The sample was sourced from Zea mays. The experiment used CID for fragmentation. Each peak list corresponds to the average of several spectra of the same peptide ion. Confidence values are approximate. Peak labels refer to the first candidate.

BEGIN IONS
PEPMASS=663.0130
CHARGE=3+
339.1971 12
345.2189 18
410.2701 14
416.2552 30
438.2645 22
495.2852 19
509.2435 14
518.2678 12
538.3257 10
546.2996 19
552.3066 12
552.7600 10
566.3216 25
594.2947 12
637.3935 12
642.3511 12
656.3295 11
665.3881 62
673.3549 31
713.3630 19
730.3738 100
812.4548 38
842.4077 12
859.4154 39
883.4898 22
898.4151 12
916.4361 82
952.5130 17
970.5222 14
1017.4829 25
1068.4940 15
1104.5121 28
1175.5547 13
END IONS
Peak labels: b4 = 339.1971 | y3 = 345.2189 | a5 = 410.2701 | y4 = 416.2552 | b5 = 438.2645 | b6 = 495.2852 | y10(2+) = 509.2435 | a7 = 538.3257 | y11(2+) = 552.7600 | b7 = 566.3216 | a8 = 637.3935 | y6-17 = 656.3295 | b8 = 665.3881 | y6 = 673.3549 | y7 = 730.3738 | b9 = 812.4548 | y8 = 859.4154 | b10 = 883.4898 | y9 = 916.4361 | b11-18 = 952.5130 | b11 = 970.5222 | y10 = 1017.4829 | y11 = 1104.5121 | y12 = 1175.5547
Top hit: LGPAVGAVFASTGEGQEAAVR (confidence 0.99)
PTMs: none | Theoretical neutral mass: 1986.0171 Da | Backbone bonds with an ion: 14 of 20